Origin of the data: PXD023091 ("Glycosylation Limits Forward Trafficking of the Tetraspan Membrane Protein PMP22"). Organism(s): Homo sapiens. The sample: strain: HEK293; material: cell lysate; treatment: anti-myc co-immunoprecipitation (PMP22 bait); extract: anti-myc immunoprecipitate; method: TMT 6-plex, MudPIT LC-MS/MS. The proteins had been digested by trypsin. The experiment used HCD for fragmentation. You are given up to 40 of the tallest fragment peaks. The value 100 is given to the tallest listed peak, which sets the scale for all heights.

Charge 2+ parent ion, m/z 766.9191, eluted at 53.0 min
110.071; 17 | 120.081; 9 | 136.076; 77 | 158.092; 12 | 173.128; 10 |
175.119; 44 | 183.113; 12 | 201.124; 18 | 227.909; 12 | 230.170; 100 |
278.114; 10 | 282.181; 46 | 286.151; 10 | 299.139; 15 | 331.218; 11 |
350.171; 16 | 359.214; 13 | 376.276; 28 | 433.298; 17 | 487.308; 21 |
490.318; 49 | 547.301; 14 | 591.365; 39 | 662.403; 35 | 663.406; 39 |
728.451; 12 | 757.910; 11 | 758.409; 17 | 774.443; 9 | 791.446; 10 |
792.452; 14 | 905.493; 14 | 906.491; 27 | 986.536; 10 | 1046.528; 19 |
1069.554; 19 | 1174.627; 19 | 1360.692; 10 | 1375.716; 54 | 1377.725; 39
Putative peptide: EK[TMT6plex]LQEEMLQR (prob. 70%)
Neutral mass: 1531.824 Da
Marked peaks: 175.119 (y1 +R), 547.301 (y4 +MLQ), 1046.528 (y8), 487.308 (b2 +EK[TMT6plex]), 728.451 (b4 +LQ), 986.536 (b6 +EE), 158.092 (y1-NH3), 286.151 (y2-NH3), 757.910 (p-H2O++), 758.409 (p-NH3++), 230.170 (intact tag)